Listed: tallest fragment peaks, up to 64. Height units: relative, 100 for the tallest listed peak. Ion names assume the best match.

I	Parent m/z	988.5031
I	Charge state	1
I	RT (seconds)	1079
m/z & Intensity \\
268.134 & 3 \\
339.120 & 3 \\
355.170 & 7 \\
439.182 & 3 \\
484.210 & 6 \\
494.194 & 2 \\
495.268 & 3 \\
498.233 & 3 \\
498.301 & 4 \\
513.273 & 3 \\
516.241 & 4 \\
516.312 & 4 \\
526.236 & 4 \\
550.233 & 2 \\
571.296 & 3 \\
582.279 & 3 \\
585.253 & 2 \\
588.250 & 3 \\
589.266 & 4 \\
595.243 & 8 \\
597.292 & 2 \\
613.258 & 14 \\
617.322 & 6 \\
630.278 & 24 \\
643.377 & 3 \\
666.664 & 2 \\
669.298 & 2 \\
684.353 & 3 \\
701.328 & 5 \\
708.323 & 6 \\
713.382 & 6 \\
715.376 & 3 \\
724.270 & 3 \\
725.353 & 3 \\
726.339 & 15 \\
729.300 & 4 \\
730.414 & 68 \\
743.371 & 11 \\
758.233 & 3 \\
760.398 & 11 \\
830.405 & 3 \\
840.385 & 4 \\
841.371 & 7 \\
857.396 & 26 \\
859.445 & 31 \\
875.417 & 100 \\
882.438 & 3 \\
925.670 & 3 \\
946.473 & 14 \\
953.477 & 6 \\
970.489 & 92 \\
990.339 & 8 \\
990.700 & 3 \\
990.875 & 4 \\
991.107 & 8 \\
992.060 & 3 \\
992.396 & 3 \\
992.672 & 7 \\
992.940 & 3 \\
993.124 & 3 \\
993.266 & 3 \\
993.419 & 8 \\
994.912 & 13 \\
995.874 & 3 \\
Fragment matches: 970.489 (precursor-H2O), 730.414 (y7), 859.445 (y8), 857.396 (b8), 630.278 (b6), 726.339 (b7-NH3), 613.258 (b6-NH3), 743.371 (b7), 713.382 (y7-NH3), 498.301 (y4-NH3), 840.385 (b8-NH3), 643.377 (y6), 725.353 (b7-H2O)
Assignment: EESGARINI - almost certain
Modifications: none; Molecular formula: C40H69N13O16; Monoisotopic mass: 987.4985 Da; Error: -2.7 ppm; Matched intensity: 48%; Bond coverage: 6 of 8; Precursor neutral mass: 987.496 Da; Order not shown by the fragments: G4-R6

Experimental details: Species of origin: Homo sapiens. The sample: material: pleural effusion cells; clinical group: epithelioid malignant pleural mesothelioma; extract: HLA class I peptides (W6/32 immunoprecipitation). There was no protease digestion in this experiment. Measured on Bruker Daltonics timsTOF series.